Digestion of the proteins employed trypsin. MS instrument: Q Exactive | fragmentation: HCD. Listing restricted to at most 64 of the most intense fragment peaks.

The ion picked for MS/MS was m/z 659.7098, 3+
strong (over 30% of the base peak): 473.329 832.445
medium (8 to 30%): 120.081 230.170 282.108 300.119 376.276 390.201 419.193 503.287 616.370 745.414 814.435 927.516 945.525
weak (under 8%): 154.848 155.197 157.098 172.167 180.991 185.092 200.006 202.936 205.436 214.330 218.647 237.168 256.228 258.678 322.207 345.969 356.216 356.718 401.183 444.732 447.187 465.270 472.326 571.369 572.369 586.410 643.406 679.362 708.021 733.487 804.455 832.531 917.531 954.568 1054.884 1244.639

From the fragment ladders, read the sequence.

The precursor at m/z 659.7098, charge 3+, has a neutral mass of 1976.108 Da.

The y-ion series, read from the C-terminus, with a start of 19.018 (water plus a proton):
y1 376.276: +357.258 = K(+229.16)
y2 473.329: +97.053 = P
y3 586.410: +113.081 = L/I
y4 733.487: +147.077 = F
From the last y ion up to MH+: 1243.63 = a gap (residues unknown)

Series: b; read from: N-terminus; start: a proton (1.007):
b1 390.201: +389.194 = C(+57.02) with the terminal +229.16
b2 503.287: +113.086 = L/I
b3 616.370: +113.083 = L/I
b4 745.414: +129.044 = E
b5 832.445: +87.031 = S
b6 945.525: +113.080 = L/I
b? 1244.639: +299.114 = a gap (residues unknown)

From these steps alone: [TMT6plex]-C[Carbamidomethyl]LLESL{299.114}FLPK[TMT6plex]. L stands for leucine or isoleucine, which have the same mass.

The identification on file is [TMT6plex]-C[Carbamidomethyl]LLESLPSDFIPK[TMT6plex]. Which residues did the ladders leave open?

- PSD: calculated 299.112, observed 299.114
Calculated mass 1976.106 Da; observed 1976.108 Da.

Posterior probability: 0.99
What each peak is: 376.28: y1; 473.33: y2; 237.17: y2^2; 586.41: y3; 733.49: y4; 390.20: b1; 503.29: b2; 616.37: b3; 745.41: b4; 832.45: b5; 945.53: b6; 1244.64: b9; 917.53: y6-H2O; 814.44: b5-H2O; 927.52: b6-H2O; 804.46: a5; 157.10: int(PS-CO); 185.09: int(PS); 282.11: int(PSD-H2O); 300.12: int(PSD); 356.22: int(LLE); 447.19: int(PSDF); 120.08: F immonium; 230.17: cleaved tag